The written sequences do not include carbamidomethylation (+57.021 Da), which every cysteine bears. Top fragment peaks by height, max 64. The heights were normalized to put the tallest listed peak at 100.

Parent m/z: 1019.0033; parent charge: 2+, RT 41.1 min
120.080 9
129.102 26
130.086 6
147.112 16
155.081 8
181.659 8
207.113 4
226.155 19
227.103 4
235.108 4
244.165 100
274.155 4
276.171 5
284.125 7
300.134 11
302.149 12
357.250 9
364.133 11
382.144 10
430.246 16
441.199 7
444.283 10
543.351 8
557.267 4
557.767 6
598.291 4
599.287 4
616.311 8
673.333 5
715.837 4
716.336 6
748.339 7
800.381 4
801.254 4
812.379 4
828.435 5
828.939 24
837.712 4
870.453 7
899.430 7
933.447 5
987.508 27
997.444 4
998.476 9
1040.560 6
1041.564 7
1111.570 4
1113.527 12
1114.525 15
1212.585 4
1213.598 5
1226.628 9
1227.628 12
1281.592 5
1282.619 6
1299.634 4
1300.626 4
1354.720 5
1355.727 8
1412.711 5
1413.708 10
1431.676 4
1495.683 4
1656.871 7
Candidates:
1. FSM[Oxidation]PGFKGEGPEVDVSLPK [0.99]
PTMs: oxidation on M3 | Precursor mass error: -0.2 ppm | Share of listed intensity explained: 56% | Backbone bonds with an ion: 10 of 18 | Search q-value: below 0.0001 | Organism: Mus musculus | Precursor neutral mass: 2035.992 Da
Peak labels:
* 147.112 = y1
* 244.165 = y2
* 357.250 = y3
* 444.283 = y4
* 543.351 = y5
* 1040.560 = y10
* 1226.628 = y12
* 1354.720 = y13
* 828.435 = y16++
* 235.108 = b2
* 382.144 = b3
* 997.444 = b9
* 129.102 = y1-H2O
* 130.086 = y1-NH3
* 226.155 = y2-H2O
* 364.133 = b3-H2O
* 933.447 = b9-CH4SO
* 207.113 = a2
* 284.125 = internal EGP
* 302.149 = internal PGF
* 430.246 = internal PGFK
* 441.199 = internal PEVD
* 616.311 = internal PGFKGE
* 120.080 = imm(F)
* 1041.564 = y10 isotope
* 1227.628 = y12 isotope

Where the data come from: The sample under study is from Mus musculus. Experimental condition: material: keratinocytes; genotype: Cre-inducible TurboID-MAP3K1 transgenic. Peptides were produced with trypsin as the protease. These are HCD spectra acquired on Orbitrap Eclipse.